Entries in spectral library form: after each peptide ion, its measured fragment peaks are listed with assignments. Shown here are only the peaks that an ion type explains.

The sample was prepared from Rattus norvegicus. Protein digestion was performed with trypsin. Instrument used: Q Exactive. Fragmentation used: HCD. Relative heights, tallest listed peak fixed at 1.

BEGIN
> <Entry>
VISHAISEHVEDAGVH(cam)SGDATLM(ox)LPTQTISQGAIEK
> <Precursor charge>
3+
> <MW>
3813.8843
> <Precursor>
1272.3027
# Mass;relative abundance;Ion
258.144;0.202;y2-H2O
276.156;0.258;y2
389.237;0.284;y3
437.255;0.306;b4
508.286;1.000;b5
517.298;0.549;y5
621.373;0.689;b6
645.356;0.233;y6
732.387;0.932;y7
819.435;0.184;b8-H2O
837.447;0.267;b8
845.478;0.250;y8
869.928;0.343;b16++
946.523;0.365;y9
974.500;0.208;b9
999.467;0.469;b19++
1034.983;0.260;b20++
1073.572;0.247;b10
1074.573;0.307;y10
1076.492;0.175;b21-H2O++
1085.513;0.213;b21++
1133.026;0.173;b22-H2O++
1136.078;0.187;y21++
1142.052;0.259;b22++
1215.575;0.501;b23++
1240.619;0.273;y24-H2O++
1255.659;0.194;y12-NH3
1317.643;0.399;b12
1385.759;0.575;y13
1445.694;0.208;b14
1532.803;0.346;y14
1544.770;0.374;b15
1545.770;0.398;b15 M+1
1597.736;0.164;y30++
1598.229;0.356;y30++ M+1
1645.870;0.278;y15
1746.914;0.197;y16
1817.984;0.281;y17
2077.025;0.227;y20
END
Estimated probability: 90%

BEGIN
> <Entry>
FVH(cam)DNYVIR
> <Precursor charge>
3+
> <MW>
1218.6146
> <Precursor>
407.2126
# Mass;relative abundance;Ion
158.093;0.115;y1-NH3
175.119;0.701;y1
185.165;0.084;int(VI-CO)
213.160;0.046;int(VI)
219.150;0.081;a2
271.176;0.142;y2-NH3
288.203;1.000;y2
294.154;0.136;int(VH(cam))
310.115;0.112;int(H(cam)D)
327.141;0.057;b5-NH3++
387.271;0.705;y3
409.181;0.038;int(VH(cam)D)
424.159;0.077;int(H(cam)DN)
441.226;0.063;b3
487.244;0.065;y7++
536.782;0.030;y8++
550.338;0.113;y4
556.250;0.124;b4
653.264;0.106;b5-NH3
664.379;0.044;y5
670.294;0.183;b5
779.403;0.099;y6
805.359;0.071;a6
833.362;0.095;b6
END
Estimated probability: 90%